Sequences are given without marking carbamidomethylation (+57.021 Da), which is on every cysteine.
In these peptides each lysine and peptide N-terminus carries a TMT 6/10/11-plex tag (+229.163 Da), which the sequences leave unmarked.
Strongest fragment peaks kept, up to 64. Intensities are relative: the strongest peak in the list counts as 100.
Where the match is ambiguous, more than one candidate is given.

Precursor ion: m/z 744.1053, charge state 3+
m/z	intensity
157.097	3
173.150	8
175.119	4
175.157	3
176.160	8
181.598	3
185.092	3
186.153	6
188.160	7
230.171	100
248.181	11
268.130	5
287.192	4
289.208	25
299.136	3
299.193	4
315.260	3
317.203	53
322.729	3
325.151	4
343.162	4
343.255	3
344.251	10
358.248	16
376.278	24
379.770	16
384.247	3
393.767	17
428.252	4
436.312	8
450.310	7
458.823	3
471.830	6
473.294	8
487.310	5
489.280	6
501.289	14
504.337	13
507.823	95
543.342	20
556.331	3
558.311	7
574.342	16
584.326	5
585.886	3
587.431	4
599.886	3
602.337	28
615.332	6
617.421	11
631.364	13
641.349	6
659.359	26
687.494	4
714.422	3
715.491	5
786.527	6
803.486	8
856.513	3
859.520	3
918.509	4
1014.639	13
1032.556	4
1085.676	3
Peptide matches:
1. KGAAIDALNDGELQK	near certain
PTMs: only the fixed ones; Calculated mass: 2229.2937 Da; Intensity explained: 51%; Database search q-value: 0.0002
Interpreted peaks:
tag ion: 230.171
b2++: 322.729
LND internal: 343.162
b3++: 358.248
y1: 376.278
b4++: 393.767
b5++: 450.310
y2-NH3: 487.310
y2: 504.337
b6++: 507.823
b7++: 543.342
b1: 587.431
b8++: 599.886
y3: 617.421
a3: 687.494
b10++: 714.422
b3: 715.491
b4: 786.527
y5: 803.486
y6: 918.509
b6: 1014.639
y7: 1032.556
b7: 1085.676

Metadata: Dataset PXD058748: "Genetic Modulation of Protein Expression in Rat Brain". The sample material stems from Rattus norvegicus. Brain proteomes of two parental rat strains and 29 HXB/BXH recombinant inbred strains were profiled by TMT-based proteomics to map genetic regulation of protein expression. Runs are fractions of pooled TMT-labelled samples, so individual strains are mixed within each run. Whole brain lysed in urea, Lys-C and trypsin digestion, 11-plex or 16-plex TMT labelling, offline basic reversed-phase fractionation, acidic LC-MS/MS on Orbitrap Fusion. Peptides were produced with trypsin as the protease. Spectra were acquired by HCD fragmentation; the instrument was Orbitrap Fusion.